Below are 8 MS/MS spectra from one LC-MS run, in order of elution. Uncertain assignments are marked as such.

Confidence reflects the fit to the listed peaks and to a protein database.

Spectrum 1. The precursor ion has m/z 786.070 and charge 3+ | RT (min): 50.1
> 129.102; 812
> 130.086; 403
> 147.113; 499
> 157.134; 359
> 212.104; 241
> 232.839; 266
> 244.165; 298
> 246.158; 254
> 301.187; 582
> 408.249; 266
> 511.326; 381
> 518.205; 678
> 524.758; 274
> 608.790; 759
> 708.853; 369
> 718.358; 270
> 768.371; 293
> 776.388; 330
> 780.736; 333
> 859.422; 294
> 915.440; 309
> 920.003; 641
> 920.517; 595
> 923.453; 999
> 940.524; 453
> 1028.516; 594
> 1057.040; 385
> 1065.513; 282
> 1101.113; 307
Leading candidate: RMDDQRVTVN[Deamidated]SLPGFQPIGPK - 80%; or RMDDQ[Deamidated]RVTVNSLPGFQPIGPK - 10%
Localization is not certain.
What each peak is, assuming the first:
> 129.102; 812 <y1-H2O>
> 130.086; 403 <y1-NH3>
> 147.113; 499 <y1>
> 157.134; 359 <?>
> 212.104; 241 <?>
> 232.839; 266 <?>
> 244.165; 298 <y2>
> 246.158; 254 <?>
> 301.187; 582 <y3>
> 408.249; 266 <?>
> 511.326; 381 <y5>
> 518.205; 678 <b4>
> 524.758; 274 <?>
> 608.790; 759 <b10(2+)>
> 708.853; 369 <b12(2+)>
> 718.358; 270 <?>
> 768.371; 293 <?>
> 776.388; 330 <?>
> 780.736; 333 <?>
> 859.422; 294 <b15(2+)>
> 915.440; 309 <?>
> 920.003; 641 <y17(2+)>
> 920.517; 595 <?>
> 923.453; 999 <b16(2+)>
> 940.524; 453 <y9>
> 1028.516; 594 <b18(2+)>
> 1057.040; 385 <b19(2+)>
> 1065.513; 282 <?>
> 1101.113; 307 <?>

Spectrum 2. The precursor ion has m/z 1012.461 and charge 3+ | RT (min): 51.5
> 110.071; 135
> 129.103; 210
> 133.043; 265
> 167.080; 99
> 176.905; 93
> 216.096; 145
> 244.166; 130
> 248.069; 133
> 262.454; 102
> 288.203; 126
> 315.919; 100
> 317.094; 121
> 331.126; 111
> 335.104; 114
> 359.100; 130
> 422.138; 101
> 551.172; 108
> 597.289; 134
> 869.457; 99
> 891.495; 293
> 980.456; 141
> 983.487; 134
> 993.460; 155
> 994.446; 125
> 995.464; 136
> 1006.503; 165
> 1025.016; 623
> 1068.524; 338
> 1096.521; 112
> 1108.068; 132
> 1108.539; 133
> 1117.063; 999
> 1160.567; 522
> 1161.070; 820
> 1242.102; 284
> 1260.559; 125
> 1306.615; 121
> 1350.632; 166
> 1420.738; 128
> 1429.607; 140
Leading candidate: SSC[Carbamidomethyl]SEYSPSPSLDSEAETLDGGPTRLYK isolated at M+2 - 90%
Explained intensity: 68%
Residues whose order the peaks leave open: S1-C3, P10-E15, A16-D20, G21-K28
What each peak is:
> 110.071; 135 <?>
> 129.103; 210 <y1-H2O>
> 133.043; 265 <Imm-C(cam)>
> 167.080; 99 <?>
> 176.905; 93 <?>
> 216.096; 145 <?>
> 244.166; 130 <?>
> 248.069; 133 <int SC[Carbamidomethyl]>
> 262.454; 102 <?>
> 288.203; 126 <?>
> 315.919; 100 <?>
> 317.094; 121 <b3-H2O>
> 331.126; 111 <?>
> 335.104; 114 <b3>
> 359.100; 130 <?>
> 422.138; 101 <b4>
> 551.172; 108 <b5>
> 597.289; 134 <int PSPSLD>
> 869.457; 99 <?>
> 891.495; 293 <y8>
> 980.456; 141 <?>
> 983.487; 134 <?>
> 993.460; 155 <?>
> 994.446; 125 <?>
> 995.464; 136 <?>
> 1006.503; 165 <?>
> 1025.016; 623 <y19(2+)>
> 1068.524; 338 <y20(2+)>
> 1096.521; 112 <?>
> 1108.068; 132 <y21-H2O(2+)>
> 1108.539; 133 <y21-NH3(2+)>
> 1117.063; 999 <y21(2+)>
> 1160.567; 522 <y22(2+)>
> 1161.070; 820 <y22(2+) 13C>
> 1242.102; 284 <y23(2+)>
> 1260.559; 125 <?>
> 1306.615; 121 <y24(2+)>
> 1350.632; 166 <?>
> 1420.738; 128 <y13>
> 1429.607; 140 <?>

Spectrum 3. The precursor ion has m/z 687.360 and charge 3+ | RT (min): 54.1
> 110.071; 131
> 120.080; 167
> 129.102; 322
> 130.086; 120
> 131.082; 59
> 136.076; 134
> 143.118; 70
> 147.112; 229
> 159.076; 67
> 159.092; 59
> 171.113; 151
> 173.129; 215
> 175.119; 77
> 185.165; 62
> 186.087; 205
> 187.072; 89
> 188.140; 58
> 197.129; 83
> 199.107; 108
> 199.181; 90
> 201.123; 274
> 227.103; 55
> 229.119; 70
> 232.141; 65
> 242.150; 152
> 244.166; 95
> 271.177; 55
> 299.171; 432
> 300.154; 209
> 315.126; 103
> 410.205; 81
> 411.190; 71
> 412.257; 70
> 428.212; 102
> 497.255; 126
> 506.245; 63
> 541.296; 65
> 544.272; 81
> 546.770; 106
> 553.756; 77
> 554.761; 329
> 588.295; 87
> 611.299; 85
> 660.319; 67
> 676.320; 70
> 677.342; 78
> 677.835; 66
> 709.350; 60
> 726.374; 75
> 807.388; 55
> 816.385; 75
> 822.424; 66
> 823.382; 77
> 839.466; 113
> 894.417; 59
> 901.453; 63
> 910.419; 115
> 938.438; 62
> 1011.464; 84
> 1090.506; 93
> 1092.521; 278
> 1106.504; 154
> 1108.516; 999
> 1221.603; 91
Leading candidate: none found

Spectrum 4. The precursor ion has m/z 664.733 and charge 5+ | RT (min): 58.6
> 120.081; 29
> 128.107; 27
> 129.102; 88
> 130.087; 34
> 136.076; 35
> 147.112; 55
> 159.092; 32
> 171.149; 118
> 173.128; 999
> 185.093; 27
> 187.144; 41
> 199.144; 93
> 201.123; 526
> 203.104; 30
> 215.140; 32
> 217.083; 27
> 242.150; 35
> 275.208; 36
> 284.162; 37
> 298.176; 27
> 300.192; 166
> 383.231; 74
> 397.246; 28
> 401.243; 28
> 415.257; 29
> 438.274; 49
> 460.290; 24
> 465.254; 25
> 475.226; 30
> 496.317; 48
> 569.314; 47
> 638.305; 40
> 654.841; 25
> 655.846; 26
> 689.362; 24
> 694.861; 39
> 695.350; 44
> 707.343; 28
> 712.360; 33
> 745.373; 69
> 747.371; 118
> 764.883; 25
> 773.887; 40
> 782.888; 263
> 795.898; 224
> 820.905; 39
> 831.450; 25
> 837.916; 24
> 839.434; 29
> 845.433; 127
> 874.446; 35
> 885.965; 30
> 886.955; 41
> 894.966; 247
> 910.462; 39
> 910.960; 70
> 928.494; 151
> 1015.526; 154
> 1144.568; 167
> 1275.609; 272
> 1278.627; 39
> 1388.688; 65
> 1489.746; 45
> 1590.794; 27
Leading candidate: LQDETNLRLEAENNLAAYRQEADEATLAR isolated at M+2 - 55%
What each peak is:
> 120.081; 29 <?>
> 128.107; 27 <?>
> 129.102; 88 <?>
> 130.087; 34 <?>
> 136.076; 35 <Imm-Y>
> 147.112; 55 <?>
> 159.092; 32 <?>
> 171.149; 118 <?>
> 173.128; 999 <?>
> 185.093; 27 <?>
> 187.144; 41 <?>
> 199.144; 93 <?>
> 201.123; 526 <?>
> 203.104; 30 <?>
> 215.140; 32 <?>
> 217.083; 27 <?>
> 242.150; 35 <b2>
> 275.208; 36 <?>
> 284.162; 37 <?>
> 298.176; 27 <?>
> 300.192; 166 <?>
> 383.231; 74 <?>
> 397.246; 28 <?>
> 401.243; 28 <?>
> 415.257; 29 <?>
> 438.274; 49 <?>
> 460.290; 24 <y4>
> 465.254; 25 <?>
> 475.226; 30 <?>
> 496.317; 48 <?>
> 569.314; 47 <?>
> 638.305; 40 <?>
> 654.841; 25 <?>
> 655.846; 26 <?>
> 689.362; 24 <?>
> 694.861; 39 <?>
> 695.350; 44 <?>
> 707.343; 28 <?>
> 712.360; 33 <?>
> 745.373; 69 <?>
> 747.371; 118 <y13(2+)>
> 764.883; 25 <?>
> 773.887; 40 <y14-H2O(2+)>
> 782.888; 263 <y14(2+)>
> 795.898; 224 <?>
> 820.905; 39 <b14(2+)>
> 831.450; 25 <?>
> 837.916; 24 <?>
> 839.434; 29 <y15(2+)>
> 845.433; 127 <?>
> 874.446; 35 <?>
> 885.965; 30 <?>
> 886.955; 41 <?>
> 894.966; 247 <?>
> 910.462; 39 <?>
> 910.960; 70 <?>
> 928.494; 151 <?>
> 1015.526; 154 <?>
> 1144.568; 167 <?>
> 1275.609; 272 <?>
> 1278.627; 39 <?>
> 1388.688; 65 <?>
> 1489.746; 45 <?>
> 1590.794; 27 <?>

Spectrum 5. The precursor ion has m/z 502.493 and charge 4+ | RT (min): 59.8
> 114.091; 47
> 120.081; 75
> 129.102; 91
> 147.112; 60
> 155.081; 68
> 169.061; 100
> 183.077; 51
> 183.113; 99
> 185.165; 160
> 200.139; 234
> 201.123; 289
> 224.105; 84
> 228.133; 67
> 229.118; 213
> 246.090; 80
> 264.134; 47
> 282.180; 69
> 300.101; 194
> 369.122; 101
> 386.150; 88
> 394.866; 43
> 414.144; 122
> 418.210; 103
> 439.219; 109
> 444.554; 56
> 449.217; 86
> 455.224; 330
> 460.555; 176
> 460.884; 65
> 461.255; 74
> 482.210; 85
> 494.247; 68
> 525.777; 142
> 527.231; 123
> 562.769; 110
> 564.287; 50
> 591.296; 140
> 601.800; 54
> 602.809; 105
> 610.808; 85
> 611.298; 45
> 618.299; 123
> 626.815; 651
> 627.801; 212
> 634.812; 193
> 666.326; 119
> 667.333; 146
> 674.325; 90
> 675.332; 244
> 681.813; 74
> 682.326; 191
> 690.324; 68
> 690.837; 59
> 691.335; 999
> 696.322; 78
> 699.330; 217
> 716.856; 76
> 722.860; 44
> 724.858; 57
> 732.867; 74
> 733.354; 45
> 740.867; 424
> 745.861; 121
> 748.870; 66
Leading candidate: [Glu->pyro-Glu]-EGMNIVEAMERFGSRNGK - 70%
What each peak is:
> 114.091; 47 <?>
> 120.081; 75 <Imm-F>
> 129.102; 91 <y1-H2O>
> 147.112; 60 <y1>
> 155.081; 68 <?>
> 169.061; 100 <b2>
> 183.077; 51 <?>
> 183.113; 99 <?>
> 185.165; 160 <?>
> 200.139; 234 <int NI-CO>
> 201.123; 289 <int VE-CO>
> 224.105; 84 <?>
> 228.133; 67 <int NI>
> 229.118; 213 <int VE>
> 246.090; 80 <int MN>
> 264.134; 47 <?>
> 282.180; 69 <?>
> 300.101; 194 <b3>
> 369.122; 101 <?>
> 386.150; 88 <a4>
> 394.866; 43 <?>
> 414.144; 122 <b4>
> 418.210; 103 <y11(3+)>
> 439.219; 109 <?>
> 444.554; 56 <?>
> 449.217; 86 <?>
> 455.224; 330 <?>
> 460.555; 176 <?>
> 460.884; 65 <?>
> 461.255; 74 <y8(2+)>
> 482.210; 85 <?>
> 494.247; 68 <y13(3+)>
> 525.777; 142 <y9(2+)>
> 527.231; 123 <b5>
> 562.769; 110 <?>
> 564.287; 50 <?>
> 591.296; 140 <y10(2+)>
> 601.800; 54 <?>
> 602.809; 105 <?>
> 610.808; 85 <?>
> 611.298; 45 <?>
> 618.299; 123 <y11-NH3(2+)>
> 626.815; 651 <y11(2+)>
> 627.801; 212 <?>
> 634.812; 193 <?>
> 666.326; 119 <?>
> 667.333; 146 <?>
> 674.325; 90 <?>
> 675.332; 244 <?>
> 681.813; 74 <?>
> 682.326; 191 <y12-H2O(2+)>
> 690.324; 68 <?>
> 690.837; 59 <?>
> 691.335; 999 <y12(2+)>
> 696.322; 78 <?>
> 699.330; 217 <?>
> 716.856; 76 <?>
> 722.860; 44 <?>
> 724.858; 57 <?>
> 732.867; 74 <?>
> 733.354; 45 <?>
> 740.867; 424 <y13(2+)>
> 745.861; 121 <?>
> 748.870; 66 <?>

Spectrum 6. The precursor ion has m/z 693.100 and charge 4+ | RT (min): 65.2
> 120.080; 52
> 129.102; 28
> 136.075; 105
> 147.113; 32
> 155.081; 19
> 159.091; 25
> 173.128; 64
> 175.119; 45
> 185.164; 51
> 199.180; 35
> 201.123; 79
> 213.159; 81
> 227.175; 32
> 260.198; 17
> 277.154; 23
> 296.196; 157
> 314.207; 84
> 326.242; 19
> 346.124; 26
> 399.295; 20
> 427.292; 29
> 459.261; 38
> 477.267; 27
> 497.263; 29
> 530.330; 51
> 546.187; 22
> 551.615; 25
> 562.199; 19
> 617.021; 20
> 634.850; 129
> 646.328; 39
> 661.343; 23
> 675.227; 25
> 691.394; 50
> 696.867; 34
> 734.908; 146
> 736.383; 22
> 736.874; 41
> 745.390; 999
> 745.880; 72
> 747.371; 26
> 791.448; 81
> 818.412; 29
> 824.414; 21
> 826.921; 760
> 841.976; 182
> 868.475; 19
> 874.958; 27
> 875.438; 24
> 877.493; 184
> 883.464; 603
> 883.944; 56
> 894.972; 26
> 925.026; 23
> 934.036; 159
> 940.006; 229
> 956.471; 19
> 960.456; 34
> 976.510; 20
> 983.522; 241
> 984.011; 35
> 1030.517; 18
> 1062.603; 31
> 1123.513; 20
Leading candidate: no peptide assigned

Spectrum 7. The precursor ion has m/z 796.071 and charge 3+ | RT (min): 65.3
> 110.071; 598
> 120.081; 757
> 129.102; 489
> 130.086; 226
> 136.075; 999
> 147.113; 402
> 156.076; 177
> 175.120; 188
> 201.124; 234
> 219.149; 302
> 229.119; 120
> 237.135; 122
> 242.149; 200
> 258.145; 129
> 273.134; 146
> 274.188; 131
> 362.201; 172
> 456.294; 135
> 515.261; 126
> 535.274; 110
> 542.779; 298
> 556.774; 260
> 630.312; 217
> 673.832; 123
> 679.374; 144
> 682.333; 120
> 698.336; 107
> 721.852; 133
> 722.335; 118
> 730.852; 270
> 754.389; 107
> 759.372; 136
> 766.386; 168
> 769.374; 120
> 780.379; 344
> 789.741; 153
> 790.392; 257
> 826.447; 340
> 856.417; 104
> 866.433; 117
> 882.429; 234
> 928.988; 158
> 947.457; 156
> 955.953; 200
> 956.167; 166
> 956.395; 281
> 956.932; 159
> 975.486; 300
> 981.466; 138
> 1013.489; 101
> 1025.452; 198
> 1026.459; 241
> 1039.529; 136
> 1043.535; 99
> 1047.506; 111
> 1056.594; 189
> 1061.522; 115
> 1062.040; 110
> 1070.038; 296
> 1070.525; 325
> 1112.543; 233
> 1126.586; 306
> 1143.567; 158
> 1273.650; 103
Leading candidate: VFSEIRNEHFSNVFGFLSQK isolated at M+1 - 99%
Explained intensity: 55%
Residues whose order the peaks leave open: S3-E8, S18-Q19
What each peak is:
> 110.071; 598 <Imm-H>
> 120.081; 757 <Imm-F>
> 129.102; 489 <y1-H2O>
> 130.086; 226 <y1-NH3>
> 136.075; 999 <?>
> 147.113; 402 <y1>
> 156.076; 177 <?>
> 175.120; 188 <?>
> 201.124; 234 <int LS>
> 219.149; 302 <a2>
> 229.119; 120 <?>
> 237.135; 122 <?>
> 242.149; 200 <?>
> 258.145; 129 <y2-NH3>
> 273.134; 146 <?>
> 274.188; 131 <?>
> 362.201; 172 <y3>
> 456.294; 135 <?>
> 515.261; 126 <?>
> 535.274; 110 <?>
> 542.779; 298 <?>
> 556.774; 260 <b9(2+)>
> 630.312; 217 <b10(2+)>
> 673.832; 123 <b11(2+)>
> 679.374; 144 <y6>
> 682.333; 120 <?>
> 698.336; 107 <?>
> 721.852; 133 <b12-H2O(2+)>
> 722.335; 118 <b12-NH3(2+)>
> 730.852; 270 <b12(2+)>
> 754.389; 107 <?>
> 759.372; 136 <?>
> 766.386; 168 <?>
> 769.374; 120 <?>
> 780.379; 344 <b13(2+)>
> 789.741; 153 <parent-H2O(3+)>
> 790.392; 257 <?>
> 826.447; 340 <y7>
> 856.417; 104 <?>
> 866.433; 117 <?>
> 882.429; 234 <b15(2+)>
> 928.988; 158 <?>
> 947.457; 156 <b16-NH3(2+)>
> 955.953; 200 <b16(2+)>
> 956.167; 166 <?>
> 956.395; 281 <?>
> 956.932; 159 <?>
> 975.486; 300 <b8>
> 981.466; 138 <?>
> 1013.489; 101 <?>
> 1025.452; 198 <?>
> 1026.459; 241 <?>
> 1039.529; 136 <?>
> 1043.535; 99 <?>
> 1047.506; 111 <b18-NH3(2+)>
> 1056.594; 189 <?>
> 1061.522; 115 <y18-NH3(2+)>
> 1062.040; 110 <?>
> 1070.038; 296 <y18(2+)>
> 1070.525; 325 <?>
> 1112.543; 233 <b9>
> 1126.586; 306 <y10>
> 1143.567; 158 <y19(2+)>
> 1273.650; 103 <y11>

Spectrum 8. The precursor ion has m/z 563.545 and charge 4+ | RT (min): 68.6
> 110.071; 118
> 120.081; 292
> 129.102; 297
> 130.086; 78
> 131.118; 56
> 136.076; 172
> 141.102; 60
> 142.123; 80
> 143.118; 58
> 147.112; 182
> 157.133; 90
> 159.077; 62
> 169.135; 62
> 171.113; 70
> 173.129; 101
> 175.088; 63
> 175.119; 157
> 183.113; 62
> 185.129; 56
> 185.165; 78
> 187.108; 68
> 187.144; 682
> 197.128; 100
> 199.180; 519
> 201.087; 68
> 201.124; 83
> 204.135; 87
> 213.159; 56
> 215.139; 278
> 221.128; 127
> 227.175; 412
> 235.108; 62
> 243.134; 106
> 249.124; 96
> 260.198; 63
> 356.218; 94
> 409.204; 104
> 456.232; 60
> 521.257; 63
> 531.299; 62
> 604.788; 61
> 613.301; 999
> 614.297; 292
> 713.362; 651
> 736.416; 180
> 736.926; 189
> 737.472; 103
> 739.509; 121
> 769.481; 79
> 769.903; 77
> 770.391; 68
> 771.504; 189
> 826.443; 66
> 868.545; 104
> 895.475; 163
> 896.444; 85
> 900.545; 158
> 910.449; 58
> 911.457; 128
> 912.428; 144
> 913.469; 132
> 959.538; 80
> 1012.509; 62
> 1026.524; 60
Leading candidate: KPVADCVISIPSFFTDAERR - 90%
Explained intensity: 33%
Residues whose order the peaks leave open: K1-C6, P11-S12, F13-D16, E18-R19
What each peak is:
> 110.071; 118 <?>
> 120.081; 292 <Imm-F>
> 129.102; 297 <?>
> 130.086; 78 <?>
> 131.118; 56 <?>
> 136.076; 172 <?>
> 141.102; 60 <?>
> 142.123; 80 <?>
> 143.118; 58 <?>
> 147.112; 182 <?>
> 157.133; 90 <?>
> 159.077; 62 <?>
> 169.135; 62 <?>
> 171.113; 70 <?>
> 173.129; 101 <?>
> 175.088; 63 <?>
> 175.119; 157 <y1>
> 183.113; 62 <?>
> 185.129; 56 <?>
> 185.165; 78 <?>
> 187.108; 68 <?>
> 187.144; 682 <?>
> 197.128; 100 <?>
> 199.180; 519 <?>
> 201.087; 68 <?>
> 201.124; 83 <?>
> 204.135; 87 <?>
> 213.159; 56 <?>
> 215.139; 278 <?>
> 221.128; 127 <?>
> 227.175; 412 <?>
> 235.108; 62 <?>
> 243.134; 106 <?>
> 249.124; 96 <?>
> 260.198; 63 <?>
> 356.218; 94 <?>
> 409.204; 104 <y10(3+)>
> 456.232; 60 <?>
> 521.257; 63 <y8(2+)>
> 531.299; 62 <y4>
> 604.788; 61 <y10-NH3(2+)>
> 613.301; 999 <y10(2+)>
> 614.297; 292 <b6>
> 713.362; 651 <b7>
> 736.416; 180 <?>
> 736.926; 189 <?>
> 737.472; 103 <?>
> 739.509; 121 <?>
> 769.481; 79 <?>
> 769.903; 77 <y13(2+)>
> 770.391; 68 <?>
> 771.504; 189 <?>
> 826.443; 66 <b8>
> 868.545; 104 <?>
> 895.475; 163 <b9-H2O>
> 896.444; 85 <b17(2+)>
> 900.545; 158 <?>
> 910.449; 58 <?>
> 911.457; 128 <?>
> 912.428; 144 <?>
> 913.469; 132 <b9>
> 959.538; 80 <?>
> 1012.509; 62 <?>
> 1026.524; 60 <?>

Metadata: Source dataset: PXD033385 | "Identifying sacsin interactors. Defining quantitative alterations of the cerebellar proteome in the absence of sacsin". The study covers Homo sapiens and Mus musculus. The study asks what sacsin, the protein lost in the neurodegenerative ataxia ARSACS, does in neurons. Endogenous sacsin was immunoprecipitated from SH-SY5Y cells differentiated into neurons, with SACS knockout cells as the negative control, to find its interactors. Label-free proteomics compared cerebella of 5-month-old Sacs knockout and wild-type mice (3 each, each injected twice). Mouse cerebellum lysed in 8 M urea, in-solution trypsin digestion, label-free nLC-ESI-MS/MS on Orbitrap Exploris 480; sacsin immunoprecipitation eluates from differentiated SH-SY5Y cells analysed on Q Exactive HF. The proteins were cleaved with trypsin. These are HCD spectra.